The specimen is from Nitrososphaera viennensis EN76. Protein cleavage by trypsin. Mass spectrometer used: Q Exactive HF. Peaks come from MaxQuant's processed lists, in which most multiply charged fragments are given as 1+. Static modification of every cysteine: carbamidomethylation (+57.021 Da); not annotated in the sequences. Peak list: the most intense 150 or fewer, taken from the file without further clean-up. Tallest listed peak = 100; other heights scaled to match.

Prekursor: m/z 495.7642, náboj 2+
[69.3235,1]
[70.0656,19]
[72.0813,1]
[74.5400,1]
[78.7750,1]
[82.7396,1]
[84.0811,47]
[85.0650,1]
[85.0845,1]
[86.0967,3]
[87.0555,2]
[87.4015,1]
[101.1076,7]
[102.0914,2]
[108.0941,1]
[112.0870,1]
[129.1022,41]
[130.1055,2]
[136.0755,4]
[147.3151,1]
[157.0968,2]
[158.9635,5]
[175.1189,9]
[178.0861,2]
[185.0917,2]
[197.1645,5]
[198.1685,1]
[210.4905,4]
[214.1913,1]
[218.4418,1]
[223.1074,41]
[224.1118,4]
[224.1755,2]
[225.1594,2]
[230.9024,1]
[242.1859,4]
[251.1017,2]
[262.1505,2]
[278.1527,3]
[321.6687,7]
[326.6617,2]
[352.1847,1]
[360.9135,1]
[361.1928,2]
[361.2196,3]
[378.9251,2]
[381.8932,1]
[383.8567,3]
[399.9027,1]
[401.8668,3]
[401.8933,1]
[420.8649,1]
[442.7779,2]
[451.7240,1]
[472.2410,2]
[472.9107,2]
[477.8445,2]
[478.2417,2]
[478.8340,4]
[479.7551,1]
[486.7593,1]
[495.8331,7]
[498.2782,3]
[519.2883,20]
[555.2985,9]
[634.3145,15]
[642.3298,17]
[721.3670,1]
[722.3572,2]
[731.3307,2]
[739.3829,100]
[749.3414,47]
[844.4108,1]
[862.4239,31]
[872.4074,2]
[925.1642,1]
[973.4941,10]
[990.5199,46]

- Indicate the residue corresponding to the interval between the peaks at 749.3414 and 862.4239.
  Taking the difference yields 113.0825, in agreement with leucine or isoleucine (L/I), residue mass 113.0841.

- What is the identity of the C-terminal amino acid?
  R, that is, arginine.

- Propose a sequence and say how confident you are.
  KLDDGSTVR
Assignment confidence: 0.99

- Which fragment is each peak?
  72.0813 (V immonium), 84.0811 (K-NH3 immonium), 85.0845 (K-NH3 immonium isotope), 86.0967 (L/I immonium), 101.1076 (a_1), 112.0870 (R-NH3 immonium), 175.1189 (y_1), 214.1913 (a_2), 224.1755 (b_2-H2O), 225.1594 (b_2-NH3), 242.1859 (b_2), 472.2410 (b_4), 486.7593 (parent-H2O++), 519.2883 (y_5), 634.3145 (y_6), 731.3307 (y_7-H2O), 749.3414 (y_7), 844.4108 (y_8-H2O), 862.4239 (y_8), 990.5199 (parent)

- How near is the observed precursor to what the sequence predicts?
  The m/z should be 495.7644 in theory, so the error is -0.3 ppm.

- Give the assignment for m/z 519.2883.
  Peak m/z 519.2883 -> y_5: the last 5 residues (GSTVR), charge 1+.